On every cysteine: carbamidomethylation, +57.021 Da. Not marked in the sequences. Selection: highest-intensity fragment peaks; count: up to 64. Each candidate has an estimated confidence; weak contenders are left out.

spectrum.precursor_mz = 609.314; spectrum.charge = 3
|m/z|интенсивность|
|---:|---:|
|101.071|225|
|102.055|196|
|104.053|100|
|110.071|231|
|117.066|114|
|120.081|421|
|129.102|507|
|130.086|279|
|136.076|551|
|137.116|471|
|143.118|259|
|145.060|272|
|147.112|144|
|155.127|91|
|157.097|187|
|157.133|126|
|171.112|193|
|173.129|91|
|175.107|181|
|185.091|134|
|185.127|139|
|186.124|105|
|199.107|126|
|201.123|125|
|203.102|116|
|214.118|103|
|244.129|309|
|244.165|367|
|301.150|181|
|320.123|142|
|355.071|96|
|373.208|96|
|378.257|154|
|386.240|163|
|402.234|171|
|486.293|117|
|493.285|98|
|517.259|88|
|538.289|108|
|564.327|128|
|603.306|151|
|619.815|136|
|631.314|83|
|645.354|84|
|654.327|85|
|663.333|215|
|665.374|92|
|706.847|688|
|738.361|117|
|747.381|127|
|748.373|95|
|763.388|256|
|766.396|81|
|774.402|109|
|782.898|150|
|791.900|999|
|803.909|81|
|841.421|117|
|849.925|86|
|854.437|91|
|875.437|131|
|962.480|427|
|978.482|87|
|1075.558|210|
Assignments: 102.055 = E immonium, 117.066 = a2, 129.102 = y1-H2O, 130.086 = y1-NH3, 136.076 = Y immonium, 143.118 = GL-CO internal, 145.060 = b2, 147.112 = y1, 157.097 = y3-H2O++, 171.112 = GL internal, 173.129 = LS-CO internal, 185.091 = SP internal, 201.123 = LS internal, 214.118 = GVG internal, 244.129 = b3, 244.165 = y2, 301.150 = b4, 402.234 = y4, 517.259 = y5, 538.289 = y10++, 603.306 = precursor-H2O+++, 619.815 = y11++, 645.354 = y6, 654.327 = y12-H2O++, 663.333 = y12++, 706.847 = y13++, 763.388 = y14++, 774.402 = y7, 782.898 = y15-H2O++, 791.900 = y15++, 875.437 = y8, 962.480 = y9, 1075.558 = y10
First choice: SGVGLSSYLSTEKDASPK [high]
Molecular formula: C78H128N20O30
Monoisotopic mass: 1824.9105 Da
Share of listed intensity explained: 65%
Source protein: Specifically androgen-regulated gene protein (SARG, Q9BW04)
Organism: Homo sapiens
Order taken from the database: S1-G2, A15-S16

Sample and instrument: The sample was sourced from Homo sapiens. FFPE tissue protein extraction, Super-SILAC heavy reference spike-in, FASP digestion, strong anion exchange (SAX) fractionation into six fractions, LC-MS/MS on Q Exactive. Sample conditions: material: prostate tissue (FFPE radical prostatectomy); extract: whole cell protein extract, SAX fractionated; method: Super-SILAC spike-in reference, Q Exactive. Digestion was done with trypsin. Ion dissociation was performed by HCD.